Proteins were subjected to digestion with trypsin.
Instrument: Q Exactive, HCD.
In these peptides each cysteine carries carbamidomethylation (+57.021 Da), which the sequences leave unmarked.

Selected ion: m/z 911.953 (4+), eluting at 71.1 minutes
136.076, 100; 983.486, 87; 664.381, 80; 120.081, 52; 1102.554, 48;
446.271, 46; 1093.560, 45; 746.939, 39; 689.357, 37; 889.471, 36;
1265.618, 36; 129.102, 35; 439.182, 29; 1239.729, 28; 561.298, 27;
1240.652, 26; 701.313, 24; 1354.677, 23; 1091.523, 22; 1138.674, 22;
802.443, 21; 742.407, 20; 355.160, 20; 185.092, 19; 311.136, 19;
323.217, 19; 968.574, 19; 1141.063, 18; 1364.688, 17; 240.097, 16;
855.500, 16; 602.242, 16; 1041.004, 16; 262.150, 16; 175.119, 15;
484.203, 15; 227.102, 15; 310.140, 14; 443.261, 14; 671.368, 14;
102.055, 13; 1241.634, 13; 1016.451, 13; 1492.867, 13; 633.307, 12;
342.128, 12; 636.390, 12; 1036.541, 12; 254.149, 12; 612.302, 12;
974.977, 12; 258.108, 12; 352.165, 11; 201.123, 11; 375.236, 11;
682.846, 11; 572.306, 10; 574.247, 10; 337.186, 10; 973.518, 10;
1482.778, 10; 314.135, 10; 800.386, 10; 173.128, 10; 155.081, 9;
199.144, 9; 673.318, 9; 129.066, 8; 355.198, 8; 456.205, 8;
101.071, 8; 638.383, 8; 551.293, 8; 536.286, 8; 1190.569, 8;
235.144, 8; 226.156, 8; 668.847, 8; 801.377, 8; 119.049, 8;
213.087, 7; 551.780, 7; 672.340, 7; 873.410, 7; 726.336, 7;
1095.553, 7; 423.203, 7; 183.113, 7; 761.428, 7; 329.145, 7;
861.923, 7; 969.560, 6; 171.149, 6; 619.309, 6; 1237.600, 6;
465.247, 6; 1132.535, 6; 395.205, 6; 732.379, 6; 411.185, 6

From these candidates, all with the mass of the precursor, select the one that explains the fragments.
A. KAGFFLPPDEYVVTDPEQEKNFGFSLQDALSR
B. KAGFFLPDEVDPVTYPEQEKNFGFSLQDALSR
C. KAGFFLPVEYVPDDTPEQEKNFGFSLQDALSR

Choose A, KAGFFLPPDEYVVTDPEQEKNFGFSLQDALSR. Count of matched b and y ions: 27 for A, 17 for B and 19 for C.

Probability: 99%
Ions assigned: 175.119 y1 | 262.150 y2 | 375.236 y3 | 446.271 y4 | 561.298 y5 | 689.357 y6 | 802.443 y7 | 889.471 y8 | 1036.541 y9 | 1093.560 y10 | 1354.677 y12 | 1482.778 y13 | 983.486 y17^2 | 1041.004 y18^2 | 1091.523 y19^2 | 1141.063 y20^2 | 551.293 b5 | 664.381 b6 | 761.428 b7 | 973.518 b9 | 1102.554 b10 | 551.780 b10^2 | 1265.618 b11 | 633.307 b11^2 | 1364.688 b12 | 682.846 b12^2 | 732.379 b13^2 | 612.302 y11-17^2 | 861.923 y15-17^2 | 974.977 y17-17^2 | 1132.535 y20-17^2 | 183.113 b2-17 | 120.081 b3-18^2 | 636.390 a6 | 129.066 AG internal | 171.149 VV-28 internal | 173.128 VT-28 internal | 185.092 PD-28 internal | 199.144 VV internal | 201.123 VT internal | 213.087 PD internal | 227.102 PE internal | 240.097 EQ-18 internal | 258.108 EQ internal | 310.140 PPD internal | 314.135 TDP internal | 342.128 PDE internal | 352.165 GFF internal | 355.160 PEQ internal | 423.203 AGFF internal | 439.182 PPDE internal | 465.247 GFFL internal | 484.203 PEQE internal | 602.242 PPDEY internal | 701.313 PPDEYV internal | 726.336 PEQEKN internal | 101.071 imm Q | 102.055 imm E | 136.076 imm Y